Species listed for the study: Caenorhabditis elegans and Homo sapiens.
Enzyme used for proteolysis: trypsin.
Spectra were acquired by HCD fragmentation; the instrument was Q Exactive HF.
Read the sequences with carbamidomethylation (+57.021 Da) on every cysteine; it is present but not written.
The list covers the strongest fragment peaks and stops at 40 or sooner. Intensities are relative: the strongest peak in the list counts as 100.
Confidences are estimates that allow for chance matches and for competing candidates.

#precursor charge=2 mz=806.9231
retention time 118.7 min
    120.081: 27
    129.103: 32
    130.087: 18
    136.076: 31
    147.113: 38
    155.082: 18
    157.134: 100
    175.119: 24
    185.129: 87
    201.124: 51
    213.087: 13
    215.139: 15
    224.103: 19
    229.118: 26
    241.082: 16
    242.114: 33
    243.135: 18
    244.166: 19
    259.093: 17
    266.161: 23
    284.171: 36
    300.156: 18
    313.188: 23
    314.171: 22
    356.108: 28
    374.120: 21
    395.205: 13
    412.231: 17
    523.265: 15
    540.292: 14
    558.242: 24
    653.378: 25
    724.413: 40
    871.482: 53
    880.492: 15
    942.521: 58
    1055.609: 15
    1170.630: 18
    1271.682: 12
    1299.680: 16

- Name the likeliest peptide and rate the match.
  {"ALEEDLAFALQQHK": "99%"}

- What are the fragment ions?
  y1 147.113 | y2 284.171 | y3 412.231 | y4 540.292 | y5 653.378 | y6 724.413 | y7 871.482 | y8 942.521 | y9 1055.609 | y10 1170.630 | y11 1299.680 | b2 185.129 | b3 314.171 | b5 558.242 | y1-H2O 129.103 | y1-NH3 130.087 | y2-H2O 266.161 | y3-NH3 395.205 | y4-NH3 523.265 | a2 157.134 | DL-CO internal 201.124 | LE-CO internal 215.139 | DL internal 229.118 | EE-H2O internal 241.082 | LE internal 243.135 | EE internal 259.093 | DLA internal 300.156 | ALQ internal 313.188 | EED-H2O internal 356.108 | EED internal 374.120 | Imm-F 120.081

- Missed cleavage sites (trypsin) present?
  Zero missed sites.

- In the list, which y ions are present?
  y1, y2, y3, y4, y5, y6, y7, y8, y9, y10 and y11.